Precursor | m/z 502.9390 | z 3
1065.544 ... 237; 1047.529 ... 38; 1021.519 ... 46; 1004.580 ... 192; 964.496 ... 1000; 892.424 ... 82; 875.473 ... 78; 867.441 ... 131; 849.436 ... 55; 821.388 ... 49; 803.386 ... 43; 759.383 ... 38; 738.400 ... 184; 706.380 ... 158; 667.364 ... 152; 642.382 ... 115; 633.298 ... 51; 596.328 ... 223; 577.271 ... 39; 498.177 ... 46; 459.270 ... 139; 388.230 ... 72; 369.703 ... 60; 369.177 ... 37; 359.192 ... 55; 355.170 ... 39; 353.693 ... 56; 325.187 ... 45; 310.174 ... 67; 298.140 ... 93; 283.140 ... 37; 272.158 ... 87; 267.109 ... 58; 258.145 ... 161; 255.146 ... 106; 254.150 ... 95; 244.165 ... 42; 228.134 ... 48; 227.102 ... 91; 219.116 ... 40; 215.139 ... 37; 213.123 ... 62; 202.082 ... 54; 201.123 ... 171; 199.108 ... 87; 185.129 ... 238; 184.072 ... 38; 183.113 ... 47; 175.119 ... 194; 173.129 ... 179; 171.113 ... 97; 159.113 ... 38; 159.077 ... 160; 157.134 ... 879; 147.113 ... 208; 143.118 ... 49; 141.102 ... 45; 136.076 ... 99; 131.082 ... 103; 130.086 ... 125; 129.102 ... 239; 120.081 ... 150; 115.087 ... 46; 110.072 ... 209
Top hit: AISAVTPEAAHAAAAR
Probability correct: 99%
Formula: C64H107N21O21
Bond coverage: 11 of 15
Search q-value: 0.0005
Measured neutral mass: 1505.795 Da
Residues whose order the peaks leave open: A1-I2, A4-V5
Marked peaks: y1 +R (175.119), y4 +AAA (388.230), y5 +A (459.270), y6 +H (596.328), y7 +A (667.364), y8 +A (738.400), y8^2 (369.703), y9 +E (867.441), y10 +P (964.496), y11 +T (1065.544), b2 +AI (185.129), b3 +S (272.158), y9-H2O (849.436), y11-H2O (1047.529), b3-H2O (254.150), b4-H2O (325.187), a2 (157.134), a3 (244.165), SA-CO internal (131.082), AV-CO internal (143.118), SA internal (159.077), AV internal (171.113), IS-CO internal (173.129), IS-H2O internal (183.113), TP internal (199.108), IS internal (201.123), PE internal (227.102), SAV internal (258.145), PEA internal (298.140), SAVT internal (359.192), PEAA internal (369.177), PEAAHA internal (577.271), immonium H (110.072)

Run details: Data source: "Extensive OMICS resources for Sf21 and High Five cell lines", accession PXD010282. Species in the dataset: Spodoptera frugiperda and Trichoplusia ni. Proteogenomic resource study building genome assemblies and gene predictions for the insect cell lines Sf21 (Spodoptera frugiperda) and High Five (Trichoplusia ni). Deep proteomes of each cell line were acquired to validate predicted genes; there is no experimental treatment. Experimental condition: strain: Sf21; material: cells; extract: tryptic peptides, high pH reversed-phase prefractionated; method: MaxQuant Andromeda peak list, HCD FTMS. Digestion protease: trypsin. Processing: isotope clusters collapsed and converted to charge 1; other peaks left as measured.